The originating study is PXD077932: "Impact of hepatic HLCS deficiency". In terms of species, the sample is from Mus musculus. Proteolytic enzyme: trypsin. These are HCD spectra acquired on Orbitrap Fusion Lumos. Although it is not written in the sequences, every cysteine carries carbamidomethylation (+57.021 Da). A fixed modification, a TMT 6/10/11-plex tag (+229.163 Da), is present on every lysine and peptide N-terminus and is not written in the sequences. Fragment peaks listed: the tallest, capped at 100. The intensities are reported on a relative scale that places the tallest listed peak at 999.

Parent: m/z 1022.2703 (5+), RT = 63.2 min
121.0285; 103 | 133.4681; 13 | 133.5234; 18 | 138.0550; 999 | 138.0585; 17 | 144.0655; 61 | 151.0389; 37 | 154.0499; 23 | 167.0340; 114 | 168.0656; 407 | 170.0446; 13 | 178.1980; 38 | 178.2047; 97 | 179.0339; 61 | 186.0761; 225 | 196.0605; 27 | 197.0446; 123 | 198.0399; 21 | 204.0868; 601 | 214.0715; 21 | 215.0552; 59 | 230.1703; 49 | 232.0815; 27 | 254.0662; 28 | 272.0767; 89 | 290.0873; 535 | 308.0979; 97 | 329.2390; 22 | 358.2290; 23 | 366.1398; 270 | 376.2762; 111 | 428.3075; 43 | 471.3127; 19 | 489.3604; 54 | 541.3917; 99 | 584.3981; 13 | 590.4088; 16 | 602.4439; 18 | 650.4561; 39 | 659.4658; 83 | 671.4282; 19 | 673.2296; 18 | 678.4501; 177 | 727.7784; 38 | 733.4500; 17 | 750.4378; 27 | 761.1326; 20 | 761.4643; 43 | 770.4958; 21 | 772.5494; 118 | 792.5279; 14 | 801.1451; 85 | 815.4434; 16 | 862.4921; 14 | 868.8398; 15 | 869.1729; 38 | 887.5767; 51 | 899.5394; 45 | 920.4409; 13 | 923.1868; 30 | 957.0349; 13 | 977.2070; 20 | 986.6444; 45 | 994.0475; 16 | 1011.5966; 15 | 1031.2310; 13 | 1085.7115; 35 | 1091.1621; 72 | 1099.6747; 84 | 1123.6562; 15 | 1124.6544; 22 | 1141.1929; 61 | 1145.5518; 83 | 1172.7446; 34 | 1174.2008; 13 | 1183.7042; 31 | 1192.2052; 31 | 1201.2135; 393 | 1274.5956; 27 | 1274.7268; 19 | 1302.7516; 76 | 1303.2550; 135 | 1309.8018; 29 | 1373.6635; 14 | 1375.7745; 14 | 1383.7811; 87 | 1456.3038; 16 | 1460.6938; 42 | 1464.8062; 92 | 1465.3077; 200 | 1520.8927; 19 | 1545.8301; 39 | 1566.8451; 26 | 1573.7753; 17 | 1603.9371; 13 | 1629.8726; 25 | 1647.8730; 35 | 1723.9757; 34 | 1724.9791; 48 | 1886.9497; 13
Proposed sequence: VVLHPN[Glycan:HexNAc5Hex6NeuGc3]HSVVDIGLIK
Assignment confidence: 0.90
Chemical formula: C205[13C]8H350N32[15N]2O107; Share of listed intensity explained: 73%; Neutral mass: 5106.315 Da
Annotated peaks: {"HexNAc fragment": 138.0550, "HexNAc fragment": 144.0655, "HexNAc-2H2O": 168.0656, "HexNAc-H2O": 186.0761, "HexNAc": 204.0868, "intact tag": 230.1703, "NeuGc-H2O": 290.0873, "NeuGc": 308.0979, "b1": 329.2390, "HexHexNAc": 366.1398, "y1": 376.2762, "b2": 428.3075, "y2": 489.3604, "b3": 541.3917, "y3": 602.4439, "a4": 650.4561, "y4": 659.4658, "b4": 678.4501, "Y0^3": 733.4500, "y5": 772.5494, "Y1^3": 801.1451, "Y2^3": 868.8398, "Y2^3+i": 869.1729, "y6": 887.5767, "y7": 986.6444, "y8": 1085.7115, "Y0^2": 1099.6747, "y9": 1172.7446, "Y1^2": 1201.2135, "Y2^2": 1302.7516, "Y2^2+i": 1303.2550, "y10": 1309.8018, "Y3^2": 1383.7811, "Y4^2": 1464.8062, "Y4^2+i": 1465.3077, "y12": 1520.8927, "Y5^2": 1545.8301}